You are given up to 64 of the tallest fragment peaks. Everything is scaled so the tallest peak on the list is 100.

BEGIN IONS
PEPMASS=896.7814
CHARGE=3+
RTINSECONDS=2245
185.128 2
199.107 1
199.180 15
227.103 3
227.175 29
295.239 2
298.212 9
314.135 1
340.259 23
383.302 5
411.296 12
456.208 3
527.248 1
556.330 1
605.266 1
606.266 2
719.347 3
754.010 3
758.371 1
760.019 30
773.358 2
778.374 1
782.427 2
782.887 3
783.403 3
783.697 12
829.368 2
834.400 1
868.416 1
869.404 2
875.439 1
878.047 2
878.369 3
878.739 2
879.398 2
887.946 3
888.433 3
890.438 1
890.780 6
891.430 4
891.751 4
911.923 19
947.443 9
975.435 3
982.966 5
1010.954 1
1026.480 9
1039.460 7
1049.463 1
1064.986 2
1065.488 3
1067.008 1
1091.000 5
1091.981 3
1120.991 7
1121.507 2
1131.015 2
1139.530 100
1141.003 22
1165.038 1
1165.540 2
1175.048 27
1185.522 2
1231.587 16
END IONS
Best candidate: LLIAPESAAPEEAMGPAEEPEPGRAR, highly likely, 90%
Formula: C115H186N32O40S
Monoisotopic mass: 2687.3225 Da
Mass error: -0.0 ppm
Bond coverage: 10 of 25
Precursor neutral mass: 2687.322 Da
Order taken from the database: P10-E19, P20-E21, P22-R26
Peak annotations: 1139.530 y22(2+), 227.175 b2, 1175.048 y23(2+), 340.259 b3, 911.923 y17(2+), 1231.587 y24(2+), 199.180 a2, 411.296 b4, 783.697 y23(3+), 947.443 y18(2+), 1026.480 y20(2+), 298.212 LIA internal, 890.780 precursor-H2O(3+), 982.966 y19(2+), 1091.000 y21(2+), 383.302 a4, 227.103 PE internal, 456.208 PESAA internal, 782.427 y7, 1131.015 y22-NH3(2+), 185.128 IA internal, 199.107 PE-CO internal, 314.135 PES internal, 556.330 y5

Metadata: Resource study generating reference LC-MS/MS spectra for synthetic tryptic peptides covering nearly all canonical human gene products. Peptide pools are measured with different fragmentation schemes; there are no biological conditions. Conditions of this sample: run type: standard. The experiment used HCD for fragmentation. Origin: chemical peptide synthesis.